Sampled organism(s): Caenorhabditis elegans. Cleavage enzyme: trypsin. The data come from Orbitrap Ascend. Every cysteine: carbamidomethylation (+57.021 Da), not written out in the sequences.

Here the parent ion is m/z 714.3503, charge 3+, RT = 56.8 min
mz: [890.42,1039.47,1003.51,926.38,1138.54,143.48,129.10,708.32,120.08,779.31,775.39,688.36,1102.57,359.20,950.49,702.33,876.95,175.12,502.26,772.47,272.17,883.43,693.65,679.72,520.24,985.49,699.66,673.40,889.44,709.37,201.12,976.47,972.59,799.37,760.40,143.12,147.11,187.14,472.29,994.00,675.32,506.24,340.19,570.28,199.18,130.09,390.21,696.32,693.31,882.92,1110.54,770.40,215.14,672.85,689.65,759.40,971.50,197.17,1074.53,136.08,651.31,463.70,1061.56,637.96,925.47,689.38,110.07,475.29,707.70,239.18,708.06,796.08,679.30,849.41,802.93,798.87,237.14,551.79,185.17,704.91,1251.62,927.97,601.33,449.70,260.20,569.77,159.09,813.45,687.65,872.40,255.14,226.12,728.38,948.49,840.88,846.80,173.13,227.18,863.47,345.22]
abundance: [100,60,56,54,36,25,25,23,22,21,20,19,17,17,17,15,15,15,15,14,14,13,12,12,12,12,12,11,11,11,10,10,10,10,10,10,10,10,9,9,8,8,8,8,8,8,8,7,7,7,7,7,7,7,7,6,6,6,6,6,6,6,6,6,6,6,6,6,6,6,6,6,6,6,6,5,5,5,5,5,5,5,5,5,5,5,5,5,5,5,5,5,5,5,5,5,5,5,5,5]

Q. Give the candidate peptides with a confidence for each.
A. {"RSWM(ox)SDFIVLN(deam)SSESLPR": "85%", "RSW(ox)MSDFIVLN(deam)SSESLPR": "15%"}

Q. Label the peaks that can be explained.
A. 890.42 = y8 | 1039.47 = b8 | 1003.51 = y9 | 926.38 = b7 | 1138.54 = b9 | 120.08 = imm. F | 779.31 = b6 | 775.39 = y7 | 688.36 = y6 | 1102.57 = y10 | 175.12 = y1 | 502.26 = y9++ | 272.17 = y2 | 520.24 = b8++ | 985.49 = y9-H2O | 201.12 = int. SL | 472.29 = y4 | 675.32 = b11-NH3++ | 1110.54 = a9 | 1074.53 = b9-CH4SO | 463.70 = b7++ | 551.79 = y10++ | 1251.62 = b10 | 601.33 = y5 | 569.77 = b9++ | 159.09 = imm. W | 872.40 = y8-H2O | 255.14 = y2-NH3 | 173.13 = int. SL-CO

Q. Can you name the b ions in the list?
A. b6, b7, b8, b9 and b10.

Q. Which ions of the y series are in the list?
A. y1, y2, y4, y5, y6, y7, y8, y9 and y10.

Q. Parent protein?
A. Condensin complex subunit dpy-26 (dpy-26, G5EGE9), residues 1174 to 1191.